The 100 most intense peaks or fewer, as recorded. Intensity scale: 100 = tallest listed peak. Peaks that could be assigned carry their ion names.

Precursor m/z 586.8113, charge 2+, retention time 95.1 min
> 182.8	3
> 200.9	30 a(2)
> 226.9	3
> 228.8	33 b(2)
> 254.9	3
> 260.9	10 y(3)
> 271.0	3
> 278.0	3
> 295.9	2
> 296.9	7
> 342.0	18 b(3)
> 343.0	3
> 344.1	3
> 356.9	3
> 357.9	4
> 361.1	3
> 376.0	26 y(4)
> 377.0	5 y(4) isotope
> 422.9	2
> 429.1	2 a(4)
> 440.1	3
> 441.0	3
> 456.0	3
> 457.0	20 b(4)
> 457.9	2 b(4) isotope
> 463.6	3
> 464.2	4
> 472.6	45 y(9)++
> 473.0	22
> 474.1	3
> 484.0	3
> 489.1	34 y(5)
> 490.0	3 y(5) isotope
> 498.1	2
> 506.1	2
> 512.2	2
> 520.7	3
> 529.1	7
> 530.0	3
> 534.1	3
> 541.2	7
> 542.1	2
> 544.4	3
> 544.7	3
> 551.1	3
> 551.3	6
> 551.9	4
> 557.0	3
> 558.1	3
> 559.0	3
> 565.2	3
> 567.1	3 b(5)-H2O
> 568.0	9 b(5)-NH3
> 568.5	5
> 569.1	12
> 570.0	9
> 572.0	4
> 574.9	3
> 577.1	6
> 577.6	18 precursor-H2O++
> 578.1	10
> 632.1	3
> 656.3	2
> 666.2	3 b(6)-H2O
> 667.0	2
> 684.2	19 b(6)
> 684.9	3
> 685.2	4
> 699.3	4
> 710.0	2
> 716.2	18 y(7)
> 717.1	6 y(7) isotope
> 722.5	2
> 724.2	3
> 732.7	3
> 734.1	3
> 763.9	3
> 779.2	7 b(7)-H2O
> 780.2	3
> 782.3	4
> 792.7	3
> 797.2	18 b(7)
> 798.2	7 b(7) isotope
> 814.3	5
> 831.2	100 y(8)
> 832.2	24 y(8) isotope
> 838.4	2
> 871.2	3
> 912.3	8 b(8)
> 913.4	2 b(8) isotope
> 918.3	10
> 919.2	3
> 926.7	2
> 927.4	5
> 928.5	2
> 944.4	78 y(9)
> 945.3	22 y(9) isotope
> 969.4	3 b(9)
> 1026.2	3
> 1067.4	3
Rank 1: DLLDQVLDGGK
P(correct): 0.99
Other candidates: -
Theoretical neutral mass: 1171.6085 Da
Matched intensity: 67%
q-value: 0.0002
Neutral mass: 1171.608 Da

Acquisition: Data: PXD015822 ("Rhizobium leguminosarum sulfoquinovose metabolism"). Organism(s): Rhizobium cf. leguminosarum. The study examines how Rhizobium leguminosarum metabolises sulfoquinovose by comparing whole-cell proteomes of cultures grown with and without sulfoquinovose. Five biological replicates per growth condition were analysed by label-free quantification. Sample details: material: whole cell lysate; treatment: sulfoquinovose. Protease for the digest: trypsin. MS/MS on LTQ Orbitrap Elite, fragmentation by CID. Expect fragment mass errors of up to 0.5 m/z.